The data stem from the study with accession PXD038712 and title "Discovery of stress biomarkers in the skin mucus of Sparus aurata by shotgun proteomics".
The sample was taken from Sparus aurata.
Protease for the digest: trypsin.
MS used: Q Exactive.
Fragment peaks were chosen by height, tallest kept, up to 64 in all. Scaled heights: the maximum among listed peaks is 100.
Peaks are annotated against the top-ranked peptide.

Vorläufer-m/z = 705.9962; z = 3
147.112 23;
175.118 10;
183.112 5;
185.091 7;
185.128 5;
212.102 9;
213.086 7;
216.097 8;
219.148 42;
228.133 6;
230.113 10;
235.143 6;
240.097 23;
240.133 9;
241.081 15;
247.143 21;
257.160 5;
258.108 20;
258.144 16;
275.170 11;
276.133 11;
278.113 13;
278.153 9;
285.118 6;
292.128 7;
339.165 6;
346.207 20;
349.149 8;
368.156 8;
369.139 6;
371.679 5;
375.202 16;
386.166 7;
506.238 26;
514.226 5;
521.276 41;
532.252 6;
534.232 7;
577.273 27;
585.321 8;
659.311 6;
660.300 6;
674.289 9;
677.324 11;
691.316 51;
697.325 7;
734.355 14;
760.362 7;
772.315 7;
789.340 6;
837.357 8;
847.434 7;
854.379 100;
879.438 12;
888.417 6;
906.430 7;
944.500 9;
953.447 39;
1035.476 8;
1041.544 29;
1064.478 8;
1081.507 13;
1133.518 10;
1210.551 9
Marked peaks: 147.112 (y1); 275.170 (y2); 346.207 (y3); 506.238 (y4); 577.273 (y5); 691.316 (y6); 854.379 (y7); 953.447 (y8); 1081.507 (y9); 1210.551 (y10); 247.143 (b2); 375.202 (b3); 677.324 (b6); 906.430 (b8); 1035.476 (b9); 257.160 (y2-H2O); 258.144 (y2-NH3); 674.289 (y6-NH3); 837.357 (y7-NH3); 1064.478 (y9-NH3); 659.311 (b6-H2O); 660.300 (b6-NH3); 760.362 (b7-H2O); 888.417 (b8-H2O); 219.148 (a2); 212.102 (int TQ-H2O); 216.097 (int QS); 228.133 (int QV); 230.113 (int TQ); 240.097 (int QE-H2O); 258.108 (int QE); 276.133 (int FQ); 278.113 (int YN); 349.149 (int YNA); 368.156 (int QEQ-H2O); 386.166 (int QEQ)
Call: VFQSNTTQEQVYNAC[+57.0215]AQK
Conf.: secure, 99%
PTMs: carbamidomethylation on C15
Calculated monoisotopic mass: 2114.9691 Da
Explained intensity: 70%
Source protein: Kinesin-like protein (KIF5B, A0A671WMP3)
Protein positions: 51-68
Organism: Sparus aurata
Precursor neutral mass: 2114.967 Da
Residues whose order the peaks leave open: V1-F2, S4-T6, T7-Q8